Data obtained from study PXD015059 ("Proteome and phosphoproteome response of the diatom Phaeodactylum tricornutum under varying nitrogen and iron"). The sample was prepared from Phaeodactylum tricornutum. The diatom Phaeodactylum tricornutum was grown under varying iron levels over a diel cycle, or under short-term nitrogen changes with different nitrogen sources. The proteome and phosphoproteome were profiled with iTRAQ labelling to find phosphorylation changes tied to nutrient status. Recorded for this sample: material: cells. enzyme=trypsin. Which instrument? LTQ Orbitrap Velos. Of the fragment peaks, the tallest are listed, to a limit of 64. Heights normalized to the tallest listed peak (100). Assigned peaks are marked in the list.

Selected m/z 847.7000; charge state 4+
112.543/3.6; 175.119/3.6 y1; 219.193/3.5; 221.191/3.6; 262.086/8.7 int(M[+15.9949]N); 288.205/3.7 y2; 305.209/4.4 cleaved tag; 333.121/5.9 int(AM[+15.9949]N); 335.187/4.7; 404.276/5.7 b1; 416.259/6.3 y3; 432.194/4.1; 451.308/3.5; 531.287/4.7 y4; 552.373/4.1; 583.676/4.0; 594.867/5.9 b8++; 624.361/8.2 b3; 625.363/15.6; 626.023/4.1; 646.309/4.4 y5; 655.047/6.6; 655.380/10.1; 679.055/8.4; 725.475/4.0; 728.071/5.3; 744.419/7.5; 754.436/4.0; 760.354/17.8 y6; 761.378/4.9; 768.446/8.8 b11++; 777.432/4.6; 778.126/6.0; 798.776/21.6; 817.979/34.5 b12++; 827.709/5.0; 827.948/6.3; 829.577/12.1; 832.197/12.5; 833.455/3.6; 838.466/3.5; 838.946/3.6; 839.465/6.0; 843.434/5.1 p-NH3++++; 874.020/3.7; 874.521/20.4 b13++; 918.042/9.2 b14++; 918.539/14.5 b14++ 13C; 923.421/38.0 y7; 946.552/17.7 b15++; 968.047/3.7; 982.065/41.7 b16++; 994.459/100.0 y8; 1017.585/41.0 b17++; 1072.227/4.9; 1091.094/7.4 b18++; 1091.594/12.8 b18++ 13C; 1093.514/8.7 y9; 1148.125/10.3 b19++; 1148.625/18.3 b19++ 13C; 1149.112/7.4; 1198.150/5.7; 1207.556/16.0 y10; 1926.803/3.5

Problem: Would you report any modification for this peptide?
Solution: Yes, namely an iTRAQ 8-plex tag on the N-terminus and oxidation on M18.

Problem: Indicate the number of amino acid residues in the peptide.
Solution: 28 residues in total.

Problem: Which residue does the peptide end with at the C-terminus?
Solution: Arginine, i.e. R.

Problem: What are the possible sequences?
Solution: [+304.2054]-VGYPVLVRPSYVLSGAAM[+15.9949]NVAYNDDQLR
Estimated confidence: high, 99%

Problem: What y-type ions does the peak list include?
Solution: y1, y2, y3, y4, y5, y6, y7, y8, y9 and y10.

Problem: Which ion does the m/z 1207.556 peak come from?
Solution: m/z 1207.556 = y10; the last 10 residues (NVAYNDDQLR), charge 1+.

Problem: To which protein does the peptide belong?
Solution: Carbamoyl phosphate synthase arginine-specific large chain (PHATRDRAFT_24195, B7GEG8), residues 1075 to 1102.